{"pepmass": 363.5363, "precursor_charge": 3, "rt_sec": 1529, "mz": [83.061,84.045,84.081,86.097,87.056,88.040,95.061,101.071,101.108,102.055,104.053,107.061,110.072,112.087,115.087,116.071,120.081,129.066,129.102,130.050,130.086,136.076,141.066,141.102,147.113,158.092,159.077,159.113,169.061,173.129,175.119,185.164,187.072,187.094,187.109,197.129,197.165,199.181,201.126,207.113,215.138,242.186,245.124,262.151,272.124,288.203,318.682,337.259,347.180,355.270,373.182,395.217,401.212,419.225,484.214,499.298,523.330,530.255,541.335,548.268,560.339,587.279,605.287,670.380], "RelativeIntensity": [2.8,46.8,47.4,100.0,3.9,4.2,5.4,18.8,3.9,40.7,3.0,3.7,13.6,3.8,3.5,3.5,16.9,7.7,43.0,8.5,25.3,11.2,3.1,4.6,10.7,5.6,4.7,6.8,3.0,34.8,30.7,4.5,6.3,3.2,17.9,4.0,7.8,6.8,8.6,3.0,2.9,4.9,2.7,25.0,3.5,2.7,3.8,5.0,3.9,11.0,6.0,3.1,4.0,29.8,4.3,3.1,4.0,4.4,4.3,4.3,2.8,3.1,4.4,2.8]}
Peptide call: SISLSSLEPR
Match probability: 0.30
Neutral mass: 1087.587 Da
Peak labels: 84.05 E-H2O immonium | 86.10 L/I immonium | 102.06 E immonium | 112.09 R-NH3 immonium | 158.09 y1-NH3 | 173.13 a2 | 175.12 y1 | 201.13 b2 | 401.21 y3 | 670.38 b7-H2O

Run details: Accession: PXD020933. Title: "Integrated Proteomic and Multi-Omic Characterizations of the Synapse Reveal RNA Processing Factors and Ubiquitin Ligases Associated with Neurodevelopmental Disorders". Species listed for the study: Homo sapiens and Mus musculus. The proteins underwent trypsin digestion. Instrument and fragmentation method: Q Exactive, HCD.